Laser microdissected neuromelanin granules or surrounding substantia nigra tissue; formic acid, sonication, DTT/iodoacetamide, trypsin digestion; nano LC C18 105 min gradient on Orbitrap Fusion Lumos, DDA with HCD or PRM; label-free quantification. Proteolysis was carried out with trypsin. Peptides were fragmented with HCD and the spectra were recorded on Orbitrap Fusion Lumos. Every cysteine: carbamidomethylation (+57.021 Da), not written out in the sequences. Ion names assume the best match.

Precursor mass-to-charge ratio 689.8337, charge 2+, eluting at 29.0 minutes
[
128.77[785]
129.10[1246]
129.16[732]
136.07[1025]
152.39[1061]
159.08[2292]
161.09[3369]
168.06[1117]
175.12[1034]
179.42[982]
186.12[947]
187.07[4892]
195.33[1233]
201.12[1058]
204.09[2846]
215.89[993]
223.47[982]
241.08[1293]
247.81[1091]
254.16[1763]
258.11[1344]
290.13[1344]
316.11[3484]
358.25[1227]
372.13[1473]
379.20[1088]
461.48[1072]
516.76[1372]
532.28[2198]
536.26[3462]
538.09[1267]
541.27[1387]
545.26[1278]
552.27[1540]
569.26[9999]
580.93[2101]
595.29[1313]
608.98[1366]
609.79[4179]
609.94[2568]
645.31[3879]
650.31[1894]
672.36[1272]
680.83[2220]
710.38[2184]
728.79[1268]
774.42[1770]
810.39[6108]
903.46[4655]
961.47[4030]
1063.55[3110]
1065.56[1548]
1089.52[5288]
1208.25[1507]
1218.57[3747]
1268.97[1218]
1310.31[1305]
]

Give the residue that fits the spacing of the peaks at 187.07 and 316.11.
The difference is 129.04, which corresponds to glutamate (E), residue mass 129.04.

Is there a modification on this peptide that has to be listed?
None to report.

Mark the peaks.
161.09 y2, 290.13 y3, 810.39 y8, 1063.55 y10, 532.28 y10++, 187.07 b2, 316.11 b3, 569.26 b5, 961.47 b9, 1089.52 b10, 545.26 b10++, 1218.57 b11, 609.79 b11++, 645.31 b12++, 536.26 b10-H2O++, 159.08 a2, 541.27 a5, 680.83 precursor-H2O++, 254.16 internal PR, 258.11 internal QE, 650.31 internal PPPTQE

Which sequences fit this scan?
DAEPRPPPTQEAA
Est. probability: 99%
Could also be: none found

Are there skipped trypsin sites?
No missed cleavages.

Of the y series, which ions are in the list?
y2, y3, y8 and y10.

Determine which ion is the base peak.
The identity of the m/z 569.26 peak is b5: the first 5 residues (DAEPR), charge 1+.

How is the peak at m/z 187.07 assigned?
At m/z 187.07 the ion is b2, which denotes the first 2 residues (DA), charge 1+.